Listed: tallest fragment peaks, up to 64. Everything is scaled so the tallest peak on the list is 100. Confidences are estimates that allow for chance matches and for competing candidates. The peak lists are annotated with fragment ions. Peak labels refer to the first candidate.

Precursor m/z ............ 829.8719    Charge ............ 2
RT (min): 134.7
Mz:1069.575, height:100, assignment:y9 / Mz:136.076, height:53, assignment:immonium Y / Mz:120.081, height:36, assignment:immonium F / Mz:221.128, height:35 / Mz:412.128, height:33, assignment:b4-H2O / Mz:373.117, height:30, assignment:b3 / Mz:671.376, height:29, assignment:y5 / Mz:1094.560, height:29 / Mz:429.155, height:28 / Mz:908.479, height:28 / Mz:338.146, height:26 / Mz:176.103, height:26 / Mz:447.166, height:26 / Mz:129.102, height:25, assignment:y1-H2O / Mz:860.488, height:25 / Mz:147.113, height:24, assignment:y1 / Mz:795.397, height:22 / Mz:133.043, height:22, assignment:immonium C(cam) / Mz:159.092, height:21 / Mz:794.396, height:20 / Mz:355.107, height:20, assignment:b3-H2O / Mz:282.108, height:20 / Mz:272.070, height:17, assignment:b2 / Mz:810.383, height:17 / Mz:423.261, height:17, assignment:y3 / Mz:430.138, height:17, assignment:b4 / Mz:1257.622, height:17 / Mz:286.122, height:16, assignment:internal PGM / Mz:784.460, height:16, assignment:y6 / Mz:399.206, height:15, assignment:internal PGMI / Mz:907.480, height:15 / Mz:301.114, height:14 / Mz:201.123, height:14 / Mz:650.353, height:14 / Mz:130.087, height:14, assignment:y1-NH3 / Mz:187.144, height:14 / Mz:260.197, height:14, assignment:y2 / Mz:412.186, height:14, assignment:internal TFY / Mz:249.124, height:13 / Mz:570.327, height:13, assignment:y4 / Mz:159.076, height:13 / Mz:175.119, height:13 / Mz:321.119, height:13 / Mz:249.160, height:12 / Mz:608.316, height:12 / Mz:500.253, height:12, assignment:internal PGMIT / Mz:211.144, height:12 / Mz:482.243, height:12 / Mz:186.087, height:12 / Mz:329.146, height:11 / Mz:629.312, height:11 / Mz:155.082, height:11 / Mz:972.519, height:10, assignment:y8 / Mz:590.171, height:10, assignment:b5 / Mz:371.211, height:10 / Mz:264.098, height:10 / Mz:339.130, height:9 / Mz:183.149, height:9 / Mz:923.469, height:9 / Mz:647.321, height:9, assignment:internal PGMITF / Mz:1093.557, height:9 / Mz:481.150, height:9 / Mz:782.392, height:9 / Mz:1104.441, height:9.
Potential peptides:
* [Gln->pyro-Glu]-QC[Carbamidomethyl]TGC[Carbamidomethyl]PGMITFYIK 0.99
Formula: C73H111N17O21S3
Matched intensity: 47%
Bonds covered: 11 of 13
Neutral mass: 1657.729 Da
Order not shown by the fragments: Q1-C2, G7-M8

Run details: Material from Dicentrarchus labrax was analysed. Sample details: material: liver; time: 85 days of feeding. Digestion was done with trypsin. Mass spectrometer used: Q Exactive.